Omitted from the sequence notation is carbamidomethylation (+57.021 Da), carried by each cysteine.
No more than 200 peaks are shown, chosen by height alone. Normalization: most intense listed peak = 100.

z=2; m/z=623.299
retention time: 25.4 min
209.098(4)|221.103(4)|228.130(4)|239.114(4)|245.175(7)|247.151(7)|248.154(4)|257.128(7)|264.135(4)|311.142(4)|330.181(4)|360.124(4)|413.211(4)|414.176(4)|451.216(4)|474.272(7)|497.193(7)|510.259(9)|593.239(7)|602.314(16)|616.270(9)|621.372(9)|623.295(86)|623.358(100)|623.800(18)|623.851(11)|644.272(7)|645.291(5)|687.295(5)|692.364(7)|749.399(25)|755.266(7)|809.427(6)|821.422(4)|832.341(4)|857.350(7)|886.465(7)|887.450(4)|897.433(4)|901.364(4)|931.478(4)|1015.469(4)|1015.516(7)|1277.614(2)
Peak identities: 474.272 -> y4, 497.193 -> b4, 602.314 -> y5, 644.272 -> b5, 749.399 -> y6, 886.465 -> y7, 901.364 -> b7, 1015.516 -> y8
Putative peptide: TEEHFQEAVR
Conf.: 99%
Modifications: none | Theoretical neutral mass: 1244.5786 Da | Intensity explained: 17% | Backbone bonds with an ion: 6 of 9 | Residues whose order the peaks leave open: T1-E2, A8-R10

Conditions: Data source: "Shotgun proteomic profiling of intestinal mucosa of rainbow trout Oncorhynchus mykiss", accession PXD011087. Material from Oncorhynchus mykiss was analysed. Experimental condition: material: posterior intestinal mucosa; treatment: Yersinia ruckeri biotype 2 (A7959-11) bath exposure; time: 3 days post exposure; extract: FASP tryptic digest. Cleavage enzyme: trypsin. Instrument = TripleTOF 5600.